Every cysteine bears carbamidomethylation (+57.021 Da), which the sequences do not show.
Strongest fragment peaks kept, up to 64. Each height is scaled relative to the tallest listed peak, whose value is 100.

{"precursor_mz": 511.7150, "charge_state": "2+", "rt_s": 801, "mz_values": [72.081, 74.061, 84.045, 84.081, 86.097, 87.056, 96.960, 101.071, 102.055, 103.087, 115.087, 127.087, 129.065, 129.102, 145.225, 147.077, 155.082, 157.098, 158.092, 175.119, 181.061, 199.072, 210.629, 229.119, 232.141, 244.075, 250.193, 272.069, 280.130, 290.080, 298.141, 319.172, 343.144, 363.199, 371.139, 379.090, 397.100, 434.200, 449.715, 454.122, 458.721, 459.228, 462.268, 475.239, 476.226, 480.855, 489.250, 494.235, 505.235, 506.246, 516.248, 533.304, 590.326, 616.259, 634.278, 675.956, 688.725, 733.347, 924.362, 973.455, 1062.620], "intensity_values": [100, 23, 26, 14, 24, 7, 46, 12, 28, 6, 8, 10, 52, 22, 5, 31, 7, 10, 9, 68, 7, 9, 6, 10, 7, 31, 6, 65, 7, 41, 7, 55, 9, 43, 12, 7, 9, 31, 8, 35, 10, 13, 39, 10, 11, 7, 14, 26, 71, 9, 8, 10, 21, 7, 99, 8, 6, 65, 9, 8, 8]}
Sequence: ECVEADSGR
Est. probability: 0.99
Modifications: only the fixed ones
Elemental formula: C38H63N13O18S
Monoisotopic mass: 1021.4135 Da
Precursor error: +1.9 ppm
Intensity explained: 50%
Backbone bonds with an ion: 7 of 8
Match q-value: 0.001
Observed mass: 1021.415 Da
Termini: one end was not made by the enzyme
Order not shown by the fragments: E1-C2
Annotated peaks:
m/z 175.119: y1
m/z 232.141: y2
m/z 319.172: y3
m/z 434.200: y4
m/z 505.235: y5
m/z 634.278: y6
m/z 733.347: y7
m/z 290.080: b2
m/z 158.092: y1-NH3
m/z 272.069: b2-H2O
m/z 371.139: b3-H2O
m/z 102.055: a1
m/z 229.119: VE internal
m/z 72.081: V immonium
m/z 84.045: E-H2O immonium

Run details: This one is from Homo sapiens. Enzyme: trypsin. How were the spectra acquired? On Q Exactive, using HCD.